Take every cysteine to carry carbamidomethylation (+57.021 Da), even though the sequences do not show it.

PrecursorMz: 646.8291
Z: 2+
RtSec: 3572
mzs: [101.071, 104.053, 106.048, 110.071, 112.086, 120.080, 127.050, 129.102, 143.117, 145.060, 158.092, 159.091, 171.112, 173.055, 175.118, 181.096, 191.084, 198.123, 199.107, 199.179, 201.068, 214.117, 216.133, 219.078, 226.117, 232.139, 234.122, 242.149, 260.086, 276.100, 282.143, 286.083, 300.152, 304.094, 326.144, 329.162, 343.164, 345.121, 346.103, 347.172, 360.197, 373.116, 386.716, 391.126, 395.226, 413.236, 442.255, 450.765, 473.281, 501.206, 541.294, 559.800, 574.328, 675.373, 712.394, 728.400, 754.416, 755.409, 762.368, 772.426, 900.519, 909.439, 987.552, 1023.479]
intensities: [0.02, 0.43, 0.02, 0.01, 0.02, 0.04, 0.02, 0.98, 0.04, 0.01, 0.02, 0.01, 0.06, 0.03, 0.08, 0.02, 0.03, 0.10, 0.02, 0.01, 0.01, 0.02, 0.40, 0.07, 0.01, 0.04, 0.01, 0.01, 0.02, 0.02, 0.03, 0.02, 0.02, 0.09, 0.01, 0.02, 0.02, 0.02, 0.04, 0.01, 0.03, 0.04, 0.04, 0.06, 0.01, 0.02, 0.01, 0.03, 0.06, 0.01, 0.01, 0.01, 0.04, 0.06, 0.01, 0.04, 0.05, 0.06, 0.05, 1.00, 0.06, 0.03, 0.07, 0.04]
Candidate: GLVNFSSDALNR [90%]
Mods: none; Calculated monoisotopic mass: 1291.6521 Da; Error: -6.5 ppm; Explained intensity: 9%; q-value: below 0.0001; Protein's organism: Nitrospira moscoviensis; Neutral mass: 1291.644 Da; Stretches of unproven order: G1-L2, S6-D8, A9-N11
Assigned peaks: {"y1": 175.118, "y4": 473.281, "y7": 762.368, "y8": 909.439, "y9": 1023.479, "b2": 171.112, "y1-NH3": 158.092, "a2": 143.117, "imm R-NH3": 112.086, "imm F": 120.080}

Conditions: The biological material was derived from Nitrospira moscoviensis. Digestion enzyme: trypsin. Run on Q Exactive.